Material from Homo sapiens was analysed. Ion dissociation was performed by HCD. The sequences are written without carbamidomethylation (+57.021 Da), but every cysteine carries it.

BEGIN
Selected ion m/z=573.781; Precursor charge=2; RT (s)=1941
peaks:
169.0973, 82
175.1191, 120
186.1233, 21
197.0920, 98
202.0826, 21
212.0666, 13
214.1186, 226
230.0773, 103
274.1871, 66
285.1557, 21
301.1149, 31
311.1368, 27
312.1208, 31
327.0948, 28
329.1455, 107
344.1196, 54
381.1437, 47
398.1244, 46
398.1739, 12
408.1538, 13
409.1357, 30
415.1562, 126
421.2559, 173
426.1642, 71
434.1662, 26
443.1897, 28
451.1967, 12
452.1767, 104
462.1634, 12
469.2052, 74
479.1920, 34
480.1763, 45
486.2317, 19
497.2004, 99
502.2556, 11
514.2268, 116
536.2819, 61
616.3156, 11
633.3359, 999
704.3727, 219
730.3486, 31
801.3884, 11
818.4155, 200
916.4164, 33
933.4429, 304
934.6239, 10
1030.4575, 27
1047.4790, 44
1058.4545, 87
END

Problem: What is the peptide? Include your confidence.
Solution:
- VNDNAPDFVR: 99%

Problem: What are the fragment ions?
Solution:
m/z 169.0973: internal-AP
m/z 175.1191: y1
m/z 186.1233: a2
m/z 197.0920: b2-NH3
m/z 202.0826: internal-ND-CO
m/z 214.1186: b2
m/z 230.0773: internal-ND
m/z 274.1871: y2
m/z 301.1149: internal-DNA
m/z 311.1368: b3-H2O
m/z 312.1208: b3-NH3
m/z 329.1455: b3
m/z 344.1196: internal-NDN
m/z 415.1562: internal-NDNA
m/z 421.2559: y3
m/z 426.1642: b4-NH3
m/z 443.1897: b4
m/z 486.2317: a5
m/z 497.2004: b5-NH3
m/z 514.2268: b5
m/z 536.2819: y4
m/z 633.3359: y5
m/z 704.3727: y6
m/z 801.3884: y7-NH3
m/z 818.4155: y7
m/z 916.4164: y8-NH3
m/z 933.4429: y8
m/z 1030.4575: y9-NH3
m/z 1047.4790: y9

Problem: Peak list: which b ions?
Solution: b2, b3, b4 and b5.